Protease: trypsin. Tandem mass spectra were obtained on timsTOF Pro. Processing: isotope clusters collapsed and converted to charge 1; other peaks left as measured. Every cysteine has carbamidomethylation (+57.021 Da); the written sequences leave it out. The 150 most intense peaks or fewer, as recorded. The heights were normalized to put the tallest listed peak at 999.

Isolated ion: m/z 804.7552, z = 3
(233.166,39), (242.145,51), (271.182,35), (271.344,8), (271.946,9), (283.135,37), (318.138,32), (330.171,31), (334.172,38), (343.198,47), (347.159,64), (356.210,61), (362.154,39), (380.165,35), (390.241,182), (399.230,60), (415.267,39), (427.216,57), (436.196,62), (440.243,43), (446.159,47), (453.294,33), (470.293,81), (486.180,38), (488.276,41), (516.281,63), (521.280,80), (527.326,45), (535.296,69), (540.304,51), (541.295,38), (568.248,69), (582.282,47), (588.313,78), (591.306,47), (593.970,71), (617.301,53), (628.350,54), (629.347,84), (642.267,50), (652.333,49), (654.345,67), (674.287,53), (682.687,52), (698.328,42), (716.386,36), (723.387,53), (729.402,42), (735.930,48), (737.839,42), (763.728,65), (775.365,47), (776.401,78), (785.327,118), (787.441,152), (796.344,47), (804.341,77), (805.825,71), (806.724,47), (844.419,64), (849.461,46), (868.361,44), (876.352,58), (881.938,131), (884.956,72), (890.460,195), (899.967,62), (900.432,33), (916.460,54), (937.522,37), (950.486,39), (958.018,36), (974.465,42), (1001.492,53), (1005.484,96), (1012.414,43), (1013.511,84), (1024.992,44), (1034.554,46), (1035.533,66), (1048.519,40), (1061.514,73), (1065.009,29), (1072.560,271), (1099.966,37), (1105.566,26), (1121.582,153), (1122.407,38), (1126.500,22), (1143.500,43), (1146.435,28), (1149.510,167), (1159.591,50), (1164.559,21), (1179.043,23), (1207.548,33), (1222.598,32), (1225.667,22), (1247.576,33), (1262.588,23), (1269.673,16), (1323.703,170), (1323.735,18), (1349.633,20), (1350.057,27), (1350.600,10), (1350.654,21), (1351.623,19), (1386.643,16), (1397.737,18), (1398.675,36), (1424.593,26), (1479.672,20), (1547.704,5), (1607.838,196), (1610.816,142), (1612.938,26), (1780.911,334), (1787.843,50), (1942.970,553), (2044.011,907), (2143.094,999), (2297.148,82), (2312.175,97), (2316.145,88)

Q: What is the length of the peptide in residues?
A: Number of residues: 21.

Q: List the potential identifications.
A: {"VAVVTYNNEVTTEIRFADSKR": 0.99}

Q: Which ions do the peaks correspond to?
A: 390.24 = y3 | 723.39 = y6 | 440.24 = y7^2 | 1323.70 = y11 | 776.40 = y13^2 | 890.46 = y15^2 | 1942.97 = y16 | 2044.01 = y17 | 2143.09 = y18 | 1121.58 = y19^2 | 470.29 = b5 | 488.28 = y8-NH3^2 | 881.94 = y15-NH3^2 | 1013.51 = y17-H2O^2 | 729.40 = b7-H2O | 844.42 = b8-NH3

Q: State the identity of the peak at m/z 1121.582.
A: Ion: y19^2. m/z: 1121.582. Corresponds to the last 19 residues (VVTYNNEVTTEIRFADSKR), charge 2+.

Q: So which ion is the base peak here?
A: Ion: y18. m/z: 2143.094. Corresponds to the last 18 residues (VTYNNEVTTEIRFADSKR), charge 1+.

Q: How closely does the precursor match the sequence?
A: The theoretical value, m/z 804.7554, yields a relative error of -0.3 ppm.